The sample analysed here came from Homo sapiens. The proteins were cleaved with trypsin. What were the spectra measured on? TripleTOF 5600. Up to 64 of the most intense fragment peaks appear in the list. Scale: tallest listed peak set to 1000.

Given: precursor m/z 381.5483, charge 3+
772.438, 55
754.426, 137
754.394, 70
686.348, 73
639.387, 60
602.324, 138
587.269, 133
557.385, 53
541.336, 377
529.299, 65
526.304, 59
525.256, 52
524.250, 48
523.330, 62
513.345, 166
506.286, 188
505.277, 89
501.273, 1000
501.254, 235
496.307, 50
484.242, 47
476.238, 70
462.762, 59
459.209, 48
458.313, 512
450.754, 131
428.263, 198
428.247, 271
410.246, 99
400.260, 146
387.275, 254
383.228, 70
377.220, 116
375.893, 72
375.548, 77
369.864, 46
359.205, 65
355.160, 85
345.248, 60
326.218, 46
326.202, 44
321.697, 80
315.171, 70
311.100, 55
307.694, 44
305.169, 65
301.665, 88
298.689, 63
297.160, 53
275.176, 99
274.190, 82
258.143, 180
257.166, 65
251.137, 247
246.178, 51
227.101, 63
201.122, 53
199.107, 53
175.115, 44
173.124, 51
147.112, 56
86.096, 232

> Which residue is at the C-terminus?
K, lysine.

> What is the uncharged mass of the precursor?
1141.623 Da, found by subtracting 1.00728 from the m/z and multiplying the difference by 3.

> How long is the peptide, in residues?
11 residues in total.

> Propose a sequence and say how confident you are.
ISGLGLTPEQK - probable, 90%

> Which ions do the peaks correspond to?
501.273 -> y4 | 541.336 -> b6 | 428.247 -> b5 | 251.137 -> y4++ | 86.096 -> Imm-L/I | 506.286 -> y10-H2O++ | 258.143 -> b3 | 602.324 -> y5 | 275.176 -> y2 | 410.246 -> b5-H2O | 301.665 -> y5++ | 355.160 -> int. PEQ | 375.548 -> parent-H2O+++ | 227.101 -> int. PE | 523.330 -> b6-H2O | 462.762 -> y9-H2O++ | 147.112 -> y1 | 201.122 -> b2 | 199.107 -> int. TP | 484.242 -> y4-NH3

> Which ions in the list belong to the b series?
b2, b3, b5 and b6.

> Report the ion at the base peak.
m/z 501.273 represents y4, namely the last 4 residues (PEQK), charge 1+.